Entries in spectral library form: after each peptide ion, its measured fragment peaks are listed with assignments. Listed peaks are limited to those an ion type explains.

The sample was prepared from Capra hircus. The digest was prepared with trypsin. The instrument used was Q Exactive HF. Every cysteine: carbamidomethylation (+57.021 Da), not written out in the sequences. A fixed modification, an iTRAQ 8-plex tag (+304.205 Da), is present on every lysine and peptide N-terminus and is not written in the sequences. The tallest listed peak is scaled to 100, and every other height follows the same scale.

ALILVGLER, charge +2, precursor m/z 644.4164
112.0869   11 R-17 immonium, 143.1181   6 internal GL-28, 158.0924   11 y1-17, 171.1120   7 internal GL, 175.1189   97 y1
199.1804   9 internal LI-28, 227.1754   17 internal LI, 270.1819   14 internal LVG, 287.1348   17 y2-17, 304.1608   7 y2
348.2498   10 a1, 376.2446   100 b1, 383.2604   7 internal ILVG, 400.2226   8 y3-17, 457.2404   15 y4-17
461.3342   12 a2, 474.2672   29 y4, 489.3288   58 b2, 556.3083   11 y5-17, 573.3303   24 y5
574.4272   7 a3, 602.4125   53 b3, 669.3928   8 y6-17, 686.4194   47 y6, 715.4968   30 b4
799.5029   40 y7, 814.5638   6 b5, 871.5815   12 b6, 912.5875   68 y8
Confidence: very high, 99%

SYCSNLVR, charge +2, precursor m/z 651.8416
112.0868   17 R-17 immonium, 133.0427   23 C(cam) immonium, 136.0758   10 Y immonium, 158.0937   17 y1-17, 175.1187   100 y1
257.1610   13 y2-17, 392.2391   27 b1, 484.2908   15 y4-17, 501.3217   13 y4, 555.3038   23 b2
588.3476   26 y5, 642.8438   10 p-18^2+, 715.3432   13 b3, 748.3804   26 y6, 911.4384   30 y7
916.4161   52 b5
Confidence: very high, 99%

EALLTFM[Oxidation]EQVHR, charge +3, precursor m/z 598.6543
101.0710   8 Q immonium, 102.0552   8 E immonium, 110.0711   31 H immonium, 158.0925   7 y1-17, 175.1188   42 y1
295.1506   7 y2-17, 312.1811   14 y2, 411.2467   13 y3, 434.2513   59 b1, 477.2947   12 a2
505.2878   100 b2, 539.3054   15 y4, 590.3805   15 a3, 618.3716   70 b3, 668.3478   18 y5
731.4533   24 b4, 751.3842   25 y6-64, 814.4856   15 b5-18, 898.4540   25 y7-64
Confidence: very high, 99%

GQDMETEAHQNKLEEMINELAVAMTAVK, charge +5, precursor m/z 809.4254
102.0555   12 E immonium, 104.0531   17 M immonium, 110.0717   12 H immonium, 244.0920   8 internal QD, 305.2092   9 tag ion
357.1738   8 internal INE, 451.3144   59 y1, 550.3840   56 y2, 605.3150   16 b3, 621.4157   24 y3
652.2930   7 b9^2+, 660.0014   15 b12^3+, 697.6971   9 b13^3+, 716.3278   13 b10^2+, 722.4680   21 y4
740.7103   24 b14^3+, 783.7228   74 b15^3+, 827.4100   61 b16^3+, 853.5074   12 y5, 865.1015   21 b17^3+
903.1118   49 b18^3+, 924.5448   9 y6, 946.1264   100 b19^3+, 983.8271   13 b20^3+, 984.1543   27 b20^3+ M+1
989.4925   12 b12^2+, 1007.5131   8 b21^3+, 1046.0354   6 b13^2+, 1095.4998   8 b7, 1110.5568   8 b14^2+
1166.5288   11 b8, 1175.0813   6 b15^2+, 1240.5966   10 b16^2+, 1297.1461   7 b17^2+
Confidence: very high, 99%